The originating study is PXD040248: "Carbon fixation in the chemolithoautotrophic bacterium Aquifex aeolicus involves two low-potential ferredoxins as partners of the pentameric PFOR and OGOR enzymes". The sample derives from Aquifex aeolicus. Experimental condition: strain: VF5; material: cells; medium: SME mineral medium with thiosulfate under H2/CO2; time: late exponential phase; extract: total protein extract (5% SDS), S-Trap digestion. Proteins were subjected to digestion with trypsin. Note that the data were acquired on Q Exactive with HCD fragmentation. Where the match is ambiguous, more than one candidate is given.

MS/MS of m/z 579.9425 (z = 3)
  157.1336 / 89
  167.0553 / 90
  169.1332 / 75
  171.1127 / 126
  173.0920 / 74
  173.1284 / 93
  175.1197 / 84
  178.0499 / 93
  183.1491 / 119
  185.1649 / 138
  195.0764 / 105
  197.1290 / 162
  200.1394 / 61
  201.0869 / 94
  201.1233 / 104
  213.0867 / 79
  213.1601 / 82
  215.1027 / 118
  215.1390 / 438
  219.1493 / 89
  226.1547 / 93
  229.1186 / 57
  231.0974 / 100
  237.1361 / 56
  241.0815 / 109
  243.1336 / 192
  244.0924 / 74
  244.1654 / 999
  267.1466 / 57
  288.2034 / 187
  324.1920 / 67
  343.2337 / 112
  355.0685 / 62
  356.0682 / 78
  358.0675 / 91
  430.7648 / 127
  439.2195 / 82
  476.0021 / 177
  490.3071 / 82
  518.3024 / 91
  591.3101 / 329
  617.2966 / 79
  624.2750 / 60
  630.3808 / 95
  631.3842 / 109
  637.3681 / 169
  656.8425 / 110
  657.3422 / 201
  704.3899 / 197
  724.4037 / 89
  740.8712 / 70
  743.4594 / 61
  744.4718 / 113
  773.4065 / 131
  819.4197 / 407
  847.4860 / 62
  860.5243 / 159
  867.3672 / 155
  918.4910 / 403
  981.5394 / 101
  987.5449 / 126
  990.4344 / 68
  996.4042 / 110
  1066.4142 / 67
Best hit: EEFVHENESFFVPK - 90%
PTMs: none
Elemental formula: C81H112N18O25
Theoretical neutral mass: 1736.8046 Da
Precursor mass error: +0.6 ppm
Share of listed intensity explained: 25%
Bonds covered: 6 of 13
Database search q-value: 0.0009
Neutral mass: 1736.806 Da
What each peak is:
226.1547 y2-H2O
231.0974 a2
241.0815 b2-H2O
244.1654 y2
343.2337 y3
490.3071 y4
617.2966 y10^2+
624.2750 b5-H2O
637.3681 y5
724.4037 y6
867.3672 b7-H2O
996.4042 b8-H2O
Probable co-eluting peptide: EIVDITSDLR, 2+, precursor 580.81. Ions: y1 175.1197, b2 243.1336, y2 288.2034, y5 591.3101, y6 704.3899, y7 819.4197, y8 918.4910